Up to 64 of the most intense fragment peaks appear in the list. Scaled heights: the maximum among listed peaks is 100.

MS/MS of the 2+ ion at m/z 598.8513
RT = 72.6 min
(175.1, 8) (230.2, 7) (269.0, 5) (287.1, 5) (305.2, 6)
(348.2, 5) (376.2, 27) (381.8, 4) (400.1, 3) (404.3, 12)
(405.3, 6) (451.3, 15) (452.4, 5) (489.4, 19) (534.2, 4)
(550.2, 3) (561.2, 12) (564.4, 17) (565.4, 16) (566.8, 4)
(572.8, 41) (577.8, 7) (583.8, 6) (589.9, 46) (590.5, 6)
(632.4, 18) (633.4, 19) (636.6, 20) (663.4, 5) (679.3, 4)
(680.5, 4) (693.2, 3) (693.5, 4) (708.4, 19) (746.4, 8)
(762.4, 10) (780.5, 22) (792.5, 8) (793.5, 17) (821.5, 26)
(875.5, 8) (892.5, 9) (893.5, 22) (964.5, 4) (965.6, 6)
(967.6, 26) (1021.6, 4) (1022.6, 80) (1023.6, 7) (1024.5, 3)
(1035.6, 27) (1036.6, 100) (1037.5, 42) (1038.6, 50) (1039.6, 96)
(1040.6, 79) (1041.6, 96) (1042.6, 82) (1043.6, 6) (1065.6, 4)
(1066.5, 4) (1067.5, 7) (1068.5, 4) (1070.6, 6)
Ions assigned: 1022.6 b7+, 589.9 parent-H2O++, 376.2 b1+, 821.5 y7+, 780.5 b5+, 893.5 b6+, 636.6 b3+, 708.4 y6+, 489.4 b2+, 561.2 y5+, 762.4 b5-H2O+, 875.5 b6-H2O+, 175.1 y1+, 1023.6 b7+ 13C, 287.1 y2-NH3+, 693.5 b4+
Top hit: [TMTpro]-ALFGSIER
Assignment confidence: firm, 99%
Lower-ranked matches: n/a
Mods: a TMTpro tag on the N-terminus; Chemical formula: C48[13C]7H90N12[15N]2O15; Calculated mass: 1195.6886 Da; Explained intensity: 27%; Cleavages seen: 7 of 7; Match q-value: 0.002; Organism: Streptomyces formicae; Order not shown by the fragments: none

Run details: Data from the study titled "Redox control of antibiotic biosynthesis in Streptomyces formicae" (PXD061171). The sample was prepared from Streptomyces formicae. Proteins were subjected to digestion with trypsin. Precursors were fragmented using CID; instrument: Orbitrap Eclipse. Fragment tolerance: 0.5 m/z.